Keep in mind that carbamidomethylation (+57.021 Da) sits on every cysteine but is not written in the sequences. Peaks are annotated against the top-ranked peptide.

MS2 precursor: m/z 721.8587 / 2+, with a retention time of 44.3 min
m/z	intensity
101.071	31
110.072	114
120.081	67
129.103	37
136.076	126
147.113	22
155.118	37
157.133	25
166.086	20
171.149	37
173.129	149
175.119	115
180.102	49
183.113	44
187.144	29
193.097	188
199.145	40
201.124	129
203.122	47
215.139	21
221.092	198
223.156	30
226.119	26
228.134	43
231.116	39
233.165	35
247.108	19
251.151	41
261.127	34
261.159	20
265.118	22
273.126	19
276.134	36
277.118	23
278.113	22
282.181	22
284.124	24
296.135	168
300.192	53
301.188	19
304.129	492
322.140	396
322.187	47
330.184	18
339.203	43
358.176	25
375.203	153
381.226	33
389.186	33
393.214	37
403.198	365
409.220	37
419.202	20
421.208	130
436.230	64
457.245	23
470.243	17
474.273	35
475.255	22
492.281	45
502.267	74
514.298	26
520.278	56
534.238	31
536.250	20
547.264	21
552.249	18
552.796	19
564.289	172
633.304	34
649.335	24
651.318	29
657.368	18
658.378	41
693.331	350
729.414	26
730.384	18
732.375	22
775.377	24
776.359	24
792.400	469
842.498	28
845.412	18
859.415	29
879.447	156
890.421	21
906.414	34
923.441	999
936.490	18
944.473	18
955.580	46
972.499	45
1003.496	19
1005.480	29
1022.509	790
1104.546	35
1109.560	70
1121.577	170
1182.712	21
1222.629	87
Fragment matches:
mz,ion
175.119,y1
322.187,y2
436.230,y3
564.289,y4
693.331,y5
792.400,y6
923.441,y7
1022.509,y8
1121.577,y9
1222.629,y10
221.092,b2
322.140,b3
421.208,b4
520.278,b5
651.318,b6
419.202,y3-NH3
547.264,y4-NH3
775.377,y6-NH3
906.414,y7-NH3
1005.480,y8-NH3
1104.546,y9-NH3
304.129,b3-H2O
403.198,b4-H2O
502.267,b5-H2O
633.304,b6-H2O
732.375,b7-H2O
193.097,a2
393.214,a4
492.281,a5
171.149,internal VV-CO
173.129,internal TV-CO
183.113,internal TV-H2O
199.145,internal VV
201.124,internal TV
203.122,internal VM-CO
231.116,internal VM
247.108,internal YT-H2O
265.118,internal YT
282.181,internal TVV-H2O
300.192,internal TVV
330.184,internal VVM
101.071,immonium Q
120.081,immonium F
136.076,immonium Y
Top candidate: GYTVVMVEQNFR
Est. probability: 99%
Matched intensity: 75%; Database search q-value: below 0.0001; Precursor neutral mass: 1441.703 Da; Order not shown by the fragments: G1-Y2

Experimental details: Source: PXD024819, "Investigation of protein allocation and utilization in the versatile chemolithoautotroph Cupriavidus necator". The sample was prepared from Cupriavidus necator H16. Sample details: strain: H16 (DSM 428); genome: GCA_000009285.2; material: whole cells; setting: chemostat steady state; medium: minimal medium, ammonium limitation (fructose carbon source); dilution rate: 0.25 per hour. The protease here was trypsin. Spectra were acquired by HCD fragmentation; the instrument was Q Exactive HF.